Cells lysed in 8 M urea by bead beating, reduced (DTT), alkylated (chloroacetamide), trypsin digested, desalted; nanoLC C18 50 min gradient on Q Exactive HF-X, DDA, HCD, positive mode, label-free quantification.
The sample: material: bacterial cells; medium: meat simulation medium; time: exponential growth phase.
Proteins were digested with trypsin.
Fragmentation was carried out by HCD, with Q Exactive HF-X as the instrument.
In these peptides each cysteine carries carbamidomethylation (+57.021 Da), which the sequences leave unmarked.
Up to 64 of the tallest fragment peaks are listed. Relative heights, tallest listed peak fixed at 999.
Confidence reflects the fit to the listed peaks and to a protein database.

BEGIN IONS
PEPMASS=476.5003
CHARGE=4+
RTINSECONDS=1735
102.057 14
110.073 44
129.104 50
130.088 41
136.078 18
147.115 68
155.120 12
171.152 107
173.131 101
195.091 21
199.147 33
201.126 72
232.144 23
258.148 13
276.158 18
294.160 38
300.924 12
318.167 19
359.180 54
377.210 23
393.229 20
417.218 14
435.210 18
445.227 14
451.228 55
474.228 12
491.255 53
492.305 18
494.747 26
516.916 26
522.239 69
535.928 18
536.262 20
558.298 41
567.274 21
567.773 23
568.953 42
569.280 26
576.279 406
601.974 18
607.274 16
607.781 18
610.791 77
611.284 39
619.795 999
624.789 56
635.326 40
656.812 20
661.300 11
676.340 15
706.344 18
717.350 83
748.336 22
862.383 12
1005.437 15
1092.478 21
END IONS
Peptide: VVVGHVVTCEQHPNAEK, probability 0.99
PTMs: only the fixed ones; Chemical formula: C81H131N25O26S; Backbone bonds with an ion: 10 of 16; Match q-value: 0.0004; Source protein: Phenylalanine--tRNA ligase beta subunit (pheT, A0A1D2L887); Residues: 46-62; Species: Brochothrix thermosphacta
Peaks accounted for:
mz,ion
102.057,immonium E
110.073,immonium H
129.104,y1-H2O
130.088,y1-NH3
147.115,y1
171.152,a2
199.147,b2
258.148,y2-H2O
276.158,y2
492.305,b5
516.916,y13+++
535.928,y14+++
536.262,y14+++ M+1
558.298,y5
568.953,y15+++
601.974,y16+++
607.274,y10++
607.781,y10++ M+1
656.812,y11++
706.344,y12++